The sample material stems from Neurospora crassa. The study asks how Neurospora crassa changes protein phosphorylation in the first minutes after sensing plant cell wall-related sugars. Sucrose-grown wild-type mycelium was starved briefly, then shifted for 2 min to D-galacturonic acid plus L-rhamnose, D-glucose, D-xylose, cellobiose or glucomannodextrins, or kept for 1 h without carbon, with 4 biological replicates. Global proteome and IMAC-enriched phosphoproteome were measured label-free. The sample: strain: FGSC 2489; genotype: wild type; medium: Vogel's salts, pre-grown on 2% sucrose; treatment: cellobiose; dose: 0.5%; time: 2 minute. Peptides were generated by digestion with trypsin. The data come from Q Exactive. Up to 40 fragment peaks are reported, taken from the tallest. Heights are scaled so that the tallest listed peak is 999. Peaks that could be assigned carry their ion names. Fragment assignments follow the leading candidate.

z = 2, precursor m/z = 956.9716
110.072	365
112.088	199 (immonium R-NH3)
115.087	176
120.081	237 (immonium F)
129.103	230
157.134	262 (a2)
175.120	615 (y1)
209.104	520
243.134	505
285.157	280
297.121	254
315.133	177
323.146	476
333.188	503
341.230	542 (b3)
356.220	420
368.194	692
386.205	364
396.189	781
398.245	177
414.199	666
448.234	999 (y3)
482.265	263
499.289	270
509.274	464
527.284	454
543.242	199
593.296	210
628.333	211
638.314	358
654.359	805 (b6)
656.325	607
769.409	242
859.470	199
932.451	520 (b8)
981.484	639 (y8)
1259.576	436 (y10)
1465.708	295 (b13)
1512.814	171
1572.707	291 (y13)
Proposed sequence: ALRPTDYDTGFLDC[+57.0215]LR, very likely
PTMs: carbamidomethylation on C14; Calculated monoisotopic mass: 1911.9149 Da; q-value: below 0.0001; Protein match: Glucosamine 6-phosphate N-acetyltransferase (NCU01902, Q7SHA4); Residues: 29-44; Taxon: Neurospora crassa; Neutral mass: 1911.929 Da; Stretches of unproven order: A1-R3, P4-D6, Y7-D8, T9-D13, C14-L15